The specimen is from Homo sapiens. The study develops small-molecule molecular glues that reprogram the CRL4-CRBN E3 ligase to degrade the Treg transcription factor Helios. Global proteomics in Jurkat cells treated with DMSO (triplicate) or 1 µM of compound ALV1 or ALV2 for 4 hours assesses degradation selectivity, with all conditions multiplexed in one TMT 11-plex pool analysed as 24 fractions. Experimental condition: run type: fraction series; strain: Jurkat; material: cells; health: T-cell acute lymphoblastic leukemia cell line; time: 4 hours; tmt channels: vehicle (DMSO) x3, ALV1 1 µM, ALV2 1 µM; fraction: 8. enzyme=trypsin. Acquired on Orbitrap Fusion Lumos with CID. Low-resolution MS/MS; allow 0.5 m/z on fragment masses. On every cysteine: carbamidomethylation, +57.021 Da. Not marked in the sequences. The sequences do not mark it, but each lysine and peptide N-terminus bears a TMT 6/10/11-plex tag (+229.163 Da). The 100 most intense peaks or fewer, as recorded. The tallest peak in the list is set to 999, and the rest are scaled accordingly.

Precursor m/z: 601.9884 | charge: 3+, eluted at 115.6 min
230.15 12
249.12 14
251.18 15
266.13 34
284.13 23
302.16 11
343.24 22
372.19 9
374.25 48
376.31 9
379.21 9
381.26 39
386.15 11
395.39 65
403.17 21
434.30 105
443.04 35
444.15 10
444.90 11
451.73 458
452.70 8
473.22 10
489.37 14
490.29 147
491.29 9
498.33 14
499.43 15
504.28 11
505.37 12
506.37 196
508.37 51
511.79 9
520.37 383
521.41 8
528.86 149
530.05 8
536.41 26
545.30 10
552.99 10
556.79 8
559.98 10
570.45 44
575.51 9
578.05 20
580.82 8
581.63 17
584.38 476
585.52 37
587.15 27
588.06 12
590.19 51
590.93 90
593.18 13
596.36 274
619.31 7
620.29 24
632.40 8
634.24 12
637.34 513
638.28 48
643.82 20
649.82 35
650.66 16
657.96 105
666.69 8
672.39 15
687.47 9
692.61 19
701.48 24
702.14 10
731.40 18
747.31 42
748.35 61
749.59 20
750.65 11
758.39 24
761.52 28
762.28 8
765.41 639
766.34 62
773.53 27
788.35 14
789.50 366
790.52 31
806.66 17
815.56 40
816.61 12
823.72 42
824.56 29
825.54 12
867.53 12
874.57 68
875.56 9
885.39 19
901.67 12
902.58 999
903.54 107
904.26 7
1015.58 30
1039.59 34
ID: LYPWIHQFSNNR, 99%
PTMs: only the fixed ones | Formula: C82[13C]4H123N22[15N]O20 | Bonds covered: 10 of 11 | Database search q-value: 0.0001 | Protein: Carnosine N-methyltransferase (CARNMT1, Q8N4J0) | Protein positions: 253-264 | Species: Homo sapiens | Neutral mass: 1802.943 Da | Order taken from the database: P3-W4
Marked peaks:
ion	m/z
b5	902.58
y6	765.41
y5	637.34
b7^2	584.38
y7^2	451.73
b6^2	520.37
b4	789.50
parent-H2O^3	596.36
b2	506.37
y4	490.29
b5 13C	903.54
b8^2	657.96
a5	874.57
y6 13C	766.34
y6-NH3	748.35
y8^2	508.37
y5 13C	638.28
y6-H2O^2	374.25
b11^2	815.56
y10^2	649.82
b6	1039.59
b4 13C	790.52
y8	1015.58
a4	761.52
b10^2	758.39
b9^2	701.48
y5-NH3	620.29
b1	343.24
y3	403.17
y4 13C	491.29